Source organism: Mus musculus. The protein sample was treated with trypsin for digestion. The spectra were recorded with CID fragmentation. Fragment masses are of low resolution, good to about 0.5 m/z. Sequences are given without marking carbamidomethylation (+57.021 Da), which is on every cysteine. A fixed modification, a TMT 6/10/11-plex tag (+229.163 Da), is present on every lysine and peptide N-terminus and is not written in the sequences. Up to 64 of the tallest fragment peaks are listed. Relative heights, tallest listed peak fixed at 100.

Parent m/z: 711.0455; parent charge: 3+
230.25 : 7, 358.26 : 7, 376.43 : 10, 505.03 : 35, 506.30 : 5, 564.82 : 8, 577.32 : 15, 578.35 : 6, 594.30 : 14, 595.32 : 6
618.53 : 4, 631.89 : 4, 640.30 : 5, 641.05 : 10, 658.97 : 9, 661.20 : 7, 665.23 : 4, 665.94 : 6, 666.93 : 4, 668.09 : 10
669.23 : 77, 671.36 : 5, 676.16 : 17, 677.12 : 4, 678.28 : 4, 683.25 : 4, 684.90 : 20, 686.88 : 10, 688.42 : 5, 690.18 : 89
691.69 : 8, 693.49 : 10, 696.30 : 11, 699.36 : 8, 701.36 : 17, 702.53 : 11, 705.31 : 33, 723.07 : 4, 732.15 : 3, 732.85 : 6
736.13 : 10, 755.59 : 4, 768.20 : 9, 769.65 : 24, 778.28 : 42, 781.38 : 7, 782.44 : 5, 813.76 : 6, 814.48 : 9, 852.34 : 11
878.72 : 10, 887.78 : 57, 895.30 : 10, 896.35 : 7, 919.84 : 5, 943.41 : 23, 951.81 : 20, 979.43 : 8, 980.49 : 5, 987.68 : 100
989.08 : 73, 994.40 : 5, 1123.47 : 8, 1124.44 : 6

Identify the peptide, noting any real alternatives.
QFYINVEREEW[Dioxidation]K
Match probability: 90%
Alternatives: none in contention

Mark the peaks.
b2 at 505.03; y2-NH3 at 577.32; y2-NH3 isotope at 578.35; y2 at 594.30; y2 isotope at 595.32; b3 at 668.09; y8²⁺ at 676.16; b9-NH3²⁺ or b9-H2O²⁺ at 696.30; b10²⁺ at 769.65; b4 at 781.38; y10²⁺ at 813.76; y4 at 852.34; y11²⁺ at 887.78; b5 at 895.30; b5 isotope at 896.35; b6 at 994.40; b7 at 1123.47; b7 isotope at 1124.44